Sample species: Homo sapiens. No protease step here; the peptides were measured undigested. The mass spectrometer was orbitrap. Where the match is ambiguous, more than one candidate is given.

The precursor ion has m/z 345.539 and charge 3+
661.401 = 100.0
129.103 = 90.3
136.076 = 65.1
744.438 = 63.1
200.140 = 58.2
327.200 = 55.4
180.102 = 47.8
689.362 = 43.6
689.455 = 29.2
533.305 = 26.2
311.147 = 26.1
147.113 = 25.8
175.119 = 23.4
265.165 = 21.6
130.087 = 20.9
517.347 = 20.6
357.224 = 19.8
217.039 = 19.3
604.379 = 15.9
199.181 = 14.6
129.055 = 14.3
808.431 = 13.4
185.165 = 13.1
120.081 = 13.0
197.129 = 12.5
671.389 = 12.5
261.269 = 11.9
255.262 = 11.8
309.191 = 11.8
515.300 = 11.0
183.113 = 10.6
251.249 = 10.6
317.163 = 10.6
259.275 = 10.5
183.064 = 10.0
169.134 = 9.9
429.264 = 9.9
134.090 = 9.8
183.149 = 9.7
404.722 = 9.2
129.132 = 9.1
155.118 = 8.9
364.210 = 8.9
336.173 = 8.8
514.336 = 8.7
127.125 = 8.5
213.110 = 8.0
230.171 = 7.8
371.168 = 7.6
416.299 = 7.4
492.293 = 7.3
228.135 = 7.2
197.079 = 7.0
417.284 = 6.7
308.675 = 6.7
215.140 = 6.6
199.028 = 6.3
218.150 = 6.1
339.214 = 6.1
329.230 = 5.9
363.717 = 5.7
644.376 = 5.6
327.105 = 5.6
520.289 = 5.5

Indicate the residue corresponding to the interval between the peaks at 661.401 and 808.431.
The interval measures 147.030 and matches methionine (M) with oxidation, residue mass 147.035.

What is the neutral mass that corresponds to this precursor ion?
By the relation M = (m/z − 1.00728) × 3, M is 1033.595 Da.

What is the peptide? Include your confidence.
ILM[Oxidation]GSTLRK
Confidence in the match: firm, 99%

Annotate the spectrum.
661.40	y6
129.10	y1-H2O
744.44	y7-CH4SO
200.14	y3-NH3++
147.11	y1
130.09	y1-NH3
517.35	y4
604.38	y5
199.18	a2
808.43	y7
404.72	y7++
416.30	y3
644.38	y6-NH3

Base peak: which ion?
The signal at m/z 661.401 corresponds to y6, namely the last 6 residues (GSTLRK), charge 1+.

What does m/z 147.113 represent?
The ion y1 gives the peak at m/z 147.113; it corresponds to the last residue (K), charge 1+.

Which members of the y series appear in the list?
y1, y3, y4, y5, y6 and y7.

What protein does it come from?
cAMP-dependent protein kinase type I-beta regulatory subunit (PRKAR1B, P31321), residues 234 to 242; the same sequence is also encoded elsewhere (other genes: 1).